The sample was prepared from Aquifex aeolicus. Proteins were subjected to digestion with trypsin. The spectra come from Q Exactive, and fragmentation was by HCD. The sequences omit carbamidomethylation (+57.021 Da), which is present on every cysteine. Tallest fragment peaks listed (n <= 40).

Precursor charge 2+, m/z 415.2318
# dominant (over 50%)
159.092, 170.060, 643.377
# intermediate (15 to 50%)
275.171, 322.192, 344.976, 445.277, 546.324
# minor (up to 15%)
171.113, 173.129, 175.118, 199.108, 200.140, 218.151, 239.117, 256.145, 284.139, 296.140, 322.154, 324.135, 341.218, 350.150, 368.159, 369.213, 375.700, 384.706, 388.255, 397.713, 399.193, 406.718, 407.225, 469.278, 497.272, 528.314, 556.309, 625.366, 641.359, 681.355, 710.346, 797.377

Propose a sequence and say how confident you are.
WPTGIGAK (confidence 0.99)

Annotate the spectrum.
643.377	y7
159.092	imm(W)
445.277	y5
546.324	y6
322.192	y7 2+
275.171	y3
406.718	precursor-NH3 2+
625.366	y7-H2O
497.272	int(PTGIGA)
388.255	y4
218.151	y2
200.140	y2-H2O
369.213	int(PTGI)
199.108	int(PT)
256.145	a2
171.113	int(GI)
528.314	y6-H2O
284.139	b2

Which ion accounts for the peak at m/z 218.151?
Ion: y2. m/z: 218.151. Corresponds to the last 2 residues (AK), charge 1+.

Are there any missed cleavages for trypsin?
Zero.